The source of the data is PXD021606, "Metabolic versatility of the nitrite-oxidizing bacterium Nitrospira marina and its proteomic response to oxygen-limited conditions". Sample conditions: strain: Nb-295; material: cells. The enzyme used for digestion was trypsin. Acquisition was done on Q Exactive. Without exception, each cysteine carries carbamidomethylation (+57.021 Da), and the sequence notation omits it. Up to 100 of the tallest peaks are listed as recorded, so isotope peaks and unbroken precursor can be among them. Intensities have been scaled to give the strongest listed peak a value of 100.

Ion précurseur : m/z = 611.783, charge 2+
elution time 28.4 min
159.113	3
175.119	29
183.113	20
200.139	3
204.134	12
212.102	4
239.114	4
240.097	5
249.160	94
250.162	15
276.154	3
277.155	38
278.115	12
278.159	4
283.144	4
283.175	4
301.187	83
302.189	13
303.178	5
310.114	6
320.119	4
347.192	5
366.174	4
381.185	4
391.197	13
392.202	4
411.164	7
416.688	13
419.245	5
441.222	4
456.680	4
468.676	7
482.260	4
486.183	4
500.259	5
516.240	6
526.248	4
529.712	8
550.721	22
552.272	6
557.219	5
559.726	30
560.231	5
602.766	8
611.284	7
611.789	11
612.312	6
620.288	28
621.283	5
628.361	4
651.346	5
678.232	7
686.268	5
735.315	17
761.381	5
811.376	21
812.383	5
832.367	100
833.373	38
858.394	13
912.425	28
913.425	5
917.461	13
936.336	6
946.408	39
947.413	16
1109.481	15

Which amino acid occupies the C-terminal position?
K, lysine.

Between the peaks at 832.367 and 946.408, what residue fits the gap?
Gap 114.041: asparagine (N), residue mass 114.043.

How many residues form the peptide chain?
Residue count: 11.

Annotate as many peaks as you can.
212.102  NP internal
249.160  a2
250.162  a2 iso1
276.154  y2
277.155  b2
278.115  YN internal
278.159  b2 iso1
347.192  y3
391.197  b3
392.202  b3 iso1
416.688  y8^2
486.183  PDGSE internal
557.219  PDGSEA internal
620.288  y6
735.315  y7
832.367  y8
833.373  y8 iso1
946.408  y9
947.413  y9 iso1
1109.481  y10

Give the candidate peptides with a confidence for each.
IYNPDGSEAEK
Certainty: high, 99%

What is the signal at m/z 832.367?
The peak at m/z 832.367 belongs to y8, i.e. the last 8 residues (PDGSEAEK), charge 1+.

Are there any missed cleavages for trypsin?
It has none.

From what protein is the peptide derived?
Diaminopimelate epimerase (dapF, A0ABM8QJW8, Nitrospira defluvii), residues 62 to 72.